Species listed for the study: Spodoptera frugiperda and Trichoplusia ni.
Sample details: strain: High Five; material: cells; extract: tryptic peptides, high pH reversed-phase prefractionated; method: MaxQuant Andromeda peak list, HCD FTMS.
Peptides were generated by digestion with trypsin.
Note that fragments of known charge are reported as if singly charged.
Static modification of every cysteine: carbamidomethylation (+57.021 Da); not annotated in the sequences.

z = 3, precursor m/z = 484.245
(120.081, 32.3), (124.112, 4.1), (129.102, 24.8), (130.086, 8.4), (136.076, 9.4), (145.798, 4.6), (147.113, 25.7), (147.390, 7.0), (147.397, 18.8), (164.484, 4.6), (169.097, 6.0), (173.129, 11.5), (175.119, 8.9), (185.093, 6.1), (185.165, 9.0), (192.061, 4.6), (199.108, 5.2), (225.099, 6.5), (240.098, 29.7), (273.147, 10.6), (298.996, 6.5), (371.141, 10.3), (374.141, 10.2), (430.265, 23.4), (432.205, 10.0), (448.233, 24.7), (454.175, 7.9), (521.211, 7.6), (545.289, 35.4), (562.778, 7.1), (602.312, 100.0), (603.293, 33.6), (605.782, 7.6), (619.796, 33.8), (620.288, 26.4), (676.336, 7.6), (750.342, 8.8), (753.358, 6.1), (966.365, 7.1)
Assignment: KTPEM(ox)FVGPAAMR
P(correct): 0.90
Modifications: oxidation on M5
Formula: C63H103N17O18S2
Intensity explained: 38%
Cleavages seen: 5 of 12
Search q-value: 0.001
Matched peaks: y1 at 175.119, y4 at 448.233, y5 at 545.289, y5^2 at 273.147, y6 at 602.312, b6 at 750.342, internal PEM(ox) at 374.141, imm. F at 120.081